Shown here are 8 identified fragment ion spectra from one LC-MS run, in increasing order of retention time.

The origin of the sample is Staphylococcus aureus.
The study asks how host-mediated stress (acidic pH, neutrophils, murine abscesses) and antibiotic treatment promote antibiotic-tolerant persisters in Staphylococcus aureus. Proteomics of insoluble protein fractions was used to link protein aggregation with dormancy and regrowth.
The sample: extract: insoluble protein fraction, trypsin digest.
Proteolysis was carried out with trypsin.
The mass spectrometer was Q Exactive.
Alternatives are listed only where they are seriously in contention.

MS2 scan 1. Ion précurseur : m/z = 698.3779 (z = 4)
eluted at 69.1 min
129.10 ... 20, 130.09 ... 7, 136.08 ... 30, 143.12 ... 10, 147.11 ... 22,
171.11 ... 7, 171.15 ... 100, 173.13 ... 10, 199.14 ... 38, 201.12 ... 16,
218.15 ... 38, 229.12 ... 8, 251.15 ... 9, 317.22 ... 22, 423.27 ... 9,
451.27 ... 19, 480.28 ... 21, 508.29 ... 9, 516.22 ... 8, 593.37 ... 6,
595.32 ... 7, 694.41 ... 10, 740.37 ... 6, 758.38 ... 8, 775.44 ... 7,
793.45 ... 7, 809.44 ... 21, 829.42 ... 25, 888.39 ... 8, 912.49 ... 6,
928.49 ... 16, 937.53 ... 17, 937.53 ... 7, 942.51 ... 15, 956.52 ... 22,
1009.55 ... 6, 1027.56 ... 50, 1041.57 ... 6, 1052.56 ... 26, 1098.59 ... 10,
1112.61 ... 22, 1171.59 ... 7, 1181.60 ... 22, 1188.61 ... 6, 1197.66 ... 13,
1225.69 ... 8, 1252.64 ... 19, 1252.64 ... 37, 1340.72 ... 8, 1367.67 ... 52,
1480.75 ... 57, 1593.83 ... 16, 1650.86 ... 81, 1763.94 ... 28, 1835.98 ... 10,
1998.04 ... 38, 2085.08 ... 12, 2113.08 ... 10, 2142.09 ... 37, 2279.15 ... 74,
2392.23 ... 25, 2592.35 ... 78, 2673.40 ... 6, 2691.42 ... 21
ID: VVSLLHGSYALGLLDAEDKDTIYVAK (prob. 99%)
Assigned peaks:
* 147.11 = y(1) +K
* 218.15 = y(2) +A
* 317.22 = y(3) +V
* 480.28 = y(4) +Y
* 593.37 = y(5) +I
* 694.41 = y(6) +T
* 809.44 = y(7) +D
* 937.53 = y(8) +K
* 1052.56 = y(9) +D
* 1181.60 = y(10) +E
* 1252.64 = y(11) +A
* 1367.67 = y(12) +D
* 1480.75 = y(13) +L
* 1593.83 = y(14) +L
* 1650.86 = y(15) +G
* 1763.94 = y(16) +L
* 1998.04 = y(18) +YA
* 2085.08 = y(19) +S
* 2142.09 = y(20) +G
* 2279.15 = y(21) +H
* 2392.23 = y(22) +L
* 2592.35 = y(24) +SL
* 2691.42 = y(25) +V
* 199.14 = b(2) +VV
* 793.45 = b(8)
* 956.52 = b(9) +Y
* 1027.56 = b(10) +A
* 1197.66 = b(12) +LG
* 129.10 = y(1)-H2O
* 130.09 = y(1)-NH3
* 201.12 = y(2)-NH3
* 2673.40 = y(25)-H2O
* 775.44 = b(8)-H2O
* 1009.55 = b(10)-H2O
* 171.15 = a(2)
* 143.12 = internal-LG-CO
* 171.11 = internal-LG
* 229.12 = internal-LD
* 251.15 = internal-LH
* 451.27 = internal-SLLH
* 136.08 = immonium Y

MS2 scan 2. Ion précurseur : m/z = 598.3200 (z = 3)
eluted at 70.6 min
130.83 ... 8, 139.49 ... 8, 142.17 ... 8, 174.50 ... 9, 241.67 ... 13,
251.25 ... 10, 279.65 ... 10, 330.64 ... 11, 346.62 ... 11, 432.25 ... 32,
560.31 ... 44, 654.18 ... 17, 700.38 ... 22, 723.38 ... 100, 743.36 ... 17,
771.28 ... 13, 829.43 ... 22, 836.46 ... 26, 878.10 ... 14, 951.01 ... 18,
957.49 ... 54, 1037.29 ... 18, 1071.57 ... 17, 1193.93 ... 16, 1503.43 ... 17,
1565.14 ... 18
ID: TLKDELEQIYQTVGR (prob. 90%)
Assigned peaks:
* 432.25 = y(4)
* 560.31 = y(5) +Q
* 723.38 = y(6) +Y
* 836.46 = y(7) +I
* 700.38 = b(6)
* 829.43 = b(7) +E
* 957.49 = b(8) +Q

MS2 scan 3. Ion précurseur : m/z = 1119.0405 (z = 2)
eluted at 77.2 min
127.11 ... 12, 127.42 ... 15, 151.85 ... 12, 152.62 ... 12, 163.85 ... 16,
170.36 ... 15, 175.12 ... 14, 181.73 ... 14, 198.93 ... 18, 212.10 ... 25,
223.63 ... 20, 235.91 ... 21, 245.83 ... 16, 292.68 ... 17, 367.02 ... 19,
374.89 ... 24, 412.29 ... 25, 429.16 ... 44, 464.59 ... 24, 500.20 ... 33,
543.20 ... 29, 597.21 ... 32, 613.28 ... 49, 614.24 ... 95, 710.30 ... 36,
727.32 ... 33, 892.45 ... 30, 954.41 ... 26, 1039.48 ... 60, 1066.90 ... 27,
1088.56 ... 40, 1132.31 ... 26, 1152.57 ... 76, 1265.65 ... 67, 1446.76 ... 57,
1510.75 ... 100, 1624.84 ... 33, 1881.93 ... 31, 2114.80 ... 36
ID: NPDTDAISSAIIM(+15.99)AEFEQLR (prob. 90%)
Assigned peaks:
* 175.12 = y(1) +R
* 892.45 = y(7)
* 1039.48 = y(8) +M(+15.99)
* 1152.57 = y(9) +I
* 1265.65 = y(10) +I
* 1510.75 = y(13) +SSA
* 212.10 = b(2) +NP
* 543.20 = b(5) +DTD
* 614.24 = b(6) +A
* 727.32 = b(7) +I
* 1088.56 = y(9)-CH4SO
* 597.21 = b(6)-NH3
* 710.30 = b(7)-NH3
* 954.41 = b(10)-H2O
* 429.16 = internal-PDTD
* 500.20 = internal-PDTDA
* 613.28 = internal-PDTDAI

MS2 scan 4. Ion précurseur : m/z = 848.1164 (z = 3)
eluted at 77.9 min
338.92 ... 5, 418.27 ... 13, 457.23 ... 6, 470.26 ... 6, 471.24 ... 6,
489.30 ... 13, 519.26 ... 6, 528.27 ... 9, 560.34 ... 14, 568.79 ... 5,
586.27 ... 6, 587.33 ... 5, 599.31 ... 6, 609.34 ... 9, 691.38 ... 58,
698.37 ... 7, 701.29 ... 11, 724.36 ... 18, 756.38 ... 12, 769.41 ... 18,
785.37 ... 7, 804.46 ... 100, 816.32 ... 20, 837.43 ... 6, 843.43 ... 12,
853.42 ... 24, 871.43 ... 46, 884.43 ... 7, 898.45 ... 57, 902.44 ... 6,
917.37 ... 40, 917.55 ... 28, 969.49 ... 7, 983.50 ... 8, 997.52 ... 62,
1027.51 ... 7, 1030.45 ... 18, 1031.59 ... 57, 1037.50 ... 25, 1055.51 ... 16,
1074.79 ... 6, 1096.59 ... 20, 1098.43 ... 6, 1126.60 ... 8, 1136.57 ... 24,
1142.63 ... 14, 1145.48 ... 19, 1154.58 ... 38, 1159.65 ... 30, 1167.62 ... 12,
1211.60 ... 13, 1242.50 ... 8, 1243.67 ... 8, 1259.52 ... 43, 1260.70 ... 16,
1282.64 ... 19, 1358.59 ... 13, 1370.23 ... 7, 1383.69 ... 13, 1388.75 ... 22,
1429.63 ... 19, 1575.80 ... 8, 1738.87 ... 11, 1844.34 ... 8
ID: GTSIHLDFPSVGATQNIIMAASLAK (prob. 99%)
Assigned peaks:
* 418.27 = y(4)
* 489.30 = y(5) +A
* 560.34 = y(6) +A
* 691.38 = y(7) +M
* 804.46 = y(8) +I
* 917.55 = y(9) +I
* 1031.59 = y(10) +N
* 1159.65 = y(11) +Q
* 1260.70 = y(12) +T
* 1388.75 = y(14) +GA
* 609.34 = b(6)
* 724.36 = b(7) +D
* 871.43 = b(8) +F
* 1055.51 = b(10) +PS
* 528.27 = b(10)++
* 1154.58 = b(11) +V
* 1211.60 = b(12) +G
* 1282.64 = b(13) +A
* 1383.69 = b(14) +T
* 756.38 = b(15)++ +Q
* 1738.87 = b(17) +NI
* 1142.63 = y(11)-NH3
* 1243.67 = y(12)-NH3
* 853.42 = b(8)-H2O
* 1037.50 = b(10)-H2O
* 519.26 = b(10)-H2O++
* 1136.57 = b(11)-H2O
* 568.79 = b(11)-H2O++
* 843.43 = a(8)

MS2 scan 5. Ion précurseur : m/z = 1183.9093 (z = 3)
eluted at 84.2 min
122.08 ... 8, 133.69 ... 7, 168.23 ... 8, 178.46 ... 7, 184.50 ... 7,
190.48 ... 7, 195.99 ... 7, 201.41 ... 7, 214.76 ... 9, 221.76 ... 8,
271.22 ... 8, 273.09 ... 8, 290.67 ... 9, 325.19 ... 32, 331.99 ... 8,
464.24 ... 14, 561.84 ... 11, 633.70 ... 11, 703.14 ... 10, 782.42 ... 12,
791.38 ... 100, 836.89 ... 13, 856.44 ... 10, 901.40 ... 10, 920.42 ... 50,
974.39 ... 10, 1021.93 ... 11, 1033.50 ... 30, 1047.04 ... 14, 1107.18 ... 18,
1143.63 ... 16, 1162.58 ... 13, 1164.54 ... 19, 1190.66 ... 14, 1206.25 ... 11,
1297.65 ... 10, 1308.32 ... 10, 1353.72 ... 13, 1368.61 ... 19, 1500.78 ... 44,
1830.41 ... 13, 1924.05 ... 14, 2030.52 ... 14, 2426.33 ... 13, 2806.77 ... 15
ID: LLDFGVHPPTIYFPLNVEEGM(+15.99)MIEPTETESK (prob. 85%); alternatively LLDFGVHPPTIYFPLNVEEGMM(+15.99)IEPTETESK (prob. 5%)
Assigned peaks (top candidate):
* 464.24 = y(4)
* 791.38 = y(7) +PTE
* 920.42 = y(8) +E
* 1033.50 = y(9) +I
* 1164.54 = y(10) +M
* 1368.61 = y(12) +GM(+15.99)
* 782.42 = b(7)
* 1190.66 = b(11)
* 1353.72 = b(12) +Y
* 1500.78 = b(13) +F
* 1924.05 = b(17)
* 1162.58 = p-CH4SO+++
* 325.19 = internal-PLN

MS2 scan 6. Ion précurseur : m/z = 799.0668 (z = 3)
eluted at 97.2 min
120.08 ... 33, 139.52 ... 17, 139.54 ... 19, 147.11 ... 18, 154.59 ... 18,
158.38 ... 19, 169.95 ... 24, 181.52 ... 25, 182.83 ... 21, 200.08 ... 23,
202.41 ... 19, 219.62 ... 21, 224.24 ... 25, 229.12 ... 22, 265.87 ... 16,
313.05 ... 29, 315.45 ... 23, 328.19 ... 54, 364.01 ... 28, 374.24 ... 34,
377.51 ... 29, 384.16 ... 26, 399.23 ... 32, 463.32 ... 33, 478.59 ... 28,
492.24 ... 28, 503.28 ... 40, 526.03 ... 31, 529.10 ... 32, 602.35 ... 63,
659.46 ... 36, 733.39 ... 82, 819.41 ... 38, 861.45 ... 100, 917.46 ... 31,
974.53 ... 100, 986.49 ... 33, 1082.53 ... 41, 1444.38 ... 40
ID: VDILGVDFDNTTMLQMVENIK (prob. 90%)
Assigned peaks:
* 147.11 = y(1) +K
* 374.24 = y(3) +NI
* 503.28 = y(4) +E
* 602.35 = y(5) +V
* 733.39 = y(6) +M
* 861.45 = y(7) +Q
* 974.53 = y(8) +L
* 328.19 = b(3) +VDI
* 1082.53 = y(19)-NH3++
* 229.12 = internal-DI
* 120.08 = immonium F

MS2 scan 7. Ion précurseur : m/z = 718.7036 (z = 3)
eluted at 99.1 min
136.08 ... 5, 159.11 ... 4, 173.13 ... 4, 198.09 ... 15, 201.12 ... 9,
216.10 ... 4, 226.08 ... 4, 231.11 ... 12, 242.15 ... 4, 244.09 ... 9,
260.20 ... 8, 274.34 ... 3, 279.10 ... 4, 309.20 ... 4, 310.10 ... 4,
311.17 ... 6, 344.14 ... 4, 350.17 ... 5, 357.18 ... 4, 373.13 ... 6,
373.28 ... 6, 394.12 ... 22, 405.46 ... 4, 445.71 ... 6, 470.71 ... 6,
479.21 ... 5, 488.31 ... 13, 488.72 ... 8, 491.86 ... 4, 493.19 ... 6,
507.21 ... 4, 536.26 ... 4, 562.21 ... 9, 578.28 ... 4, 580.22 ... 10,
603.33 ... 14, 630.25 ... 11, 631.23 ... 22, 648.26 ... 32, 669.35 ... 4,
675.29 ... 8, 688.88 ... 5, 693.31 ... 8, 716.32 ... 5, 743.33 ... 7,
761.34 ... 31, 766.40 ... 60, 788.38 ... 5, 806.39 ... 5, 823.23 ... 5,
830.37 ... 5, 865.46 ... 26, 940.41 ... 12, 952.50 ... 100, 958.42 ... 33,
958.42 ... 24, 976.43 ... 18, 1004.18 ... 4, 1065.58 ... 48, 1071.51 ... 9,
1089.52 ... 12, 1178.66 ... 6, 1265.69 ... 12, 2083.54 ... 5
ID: QFENEIQSLISVYDDILK (prob. 99%)
Assigned peaks:
* 260.20 = y(2) +LK
* 373.28 = y(3) +I
* 488.31 = y(4) +D
* 603.33 = y(5) +D
* 766.40 = y(6) +Y
* 865.46 = y(7) +V
* 952.50 = y(8) +S
* 1065.58 = y(9) +I
* 1178.66 = y(10) +L
* 1265.69 = y(11) +S
* 648.26 = b(5)
* 761.34 = b(6) +I
* 976.43 = b(8) +QS
* 1089.52 = b(9) +L
* 630.25 = b(5)-H2O
* 631.23 = b(5)-NH3
* 743.33 = b(6)-H2O
* 958.42 = b(8)-H2O
* 1071.51 = b(9)-H2O
* 173.13 = internal-SL-CO
* 198.09 = internal-QS-H2O
* 201.12 = internal-SL
* 216.10 = internal-QS
* 226.08 = internal-EN-H2O
* 242.15 = internal-IQ
* 244.09 = internal-EN
* 279.10 = internal-YD
* 344.14 = internal-DDI
* 350.17 = internal-SVY
* 357.18 = internal-NEI
* 373.13 = internal-ENE
* 394.12 = internal-YDD
* 493.19 = internal-VYDD
* 507.21 = internal-YDDI
* 136.08 = immonium Y

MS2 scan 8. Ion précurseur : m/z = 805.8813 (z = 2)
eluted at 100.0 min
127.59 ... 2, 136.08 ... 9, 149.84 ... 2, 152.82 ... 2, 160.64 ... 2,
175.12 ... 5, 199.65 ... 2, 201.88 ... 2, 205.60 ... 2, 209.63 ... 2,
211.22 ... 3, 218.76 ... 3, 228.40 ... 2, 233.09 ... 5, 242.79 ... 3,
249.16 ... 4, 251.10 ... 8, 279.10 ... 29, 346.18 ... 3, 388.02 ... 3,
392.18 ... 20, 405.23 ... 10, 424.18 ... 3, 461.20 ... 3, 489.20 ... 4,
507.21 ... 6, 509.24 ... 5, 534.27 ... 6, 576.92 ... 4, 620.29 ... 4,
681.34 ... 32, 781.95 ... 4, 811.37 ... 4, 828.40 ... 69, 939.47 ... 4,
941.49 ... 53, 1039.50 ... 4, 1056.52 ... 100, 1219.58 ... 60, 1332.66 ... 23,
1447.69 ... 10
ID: YDLYDIFFEMVR (prob. 99%)
Assigned peaks:
* 175.12 = y(1) +R
* 405.23 = y(3) +MV
* 534.27 = y(4) +E
* 681.34 = y(5) +F
* 828.40 = y(6) +F
* 941.49 = y(7) +I
* 1056.52 = y(8) +D
* 1219.58 = y(9) +Y
* 1332.66 = y(10) +L
* 1447.69 = y(11) +D
* 279.10 = b(2) +YD
* 392.18 = b(3) +L
* 811.37 = y(6)-NH3
* 251.10 = a(2)
* 424.18 = internal-FFE
* 507.21 = internal-DLYD
* 136.08 = immonium Y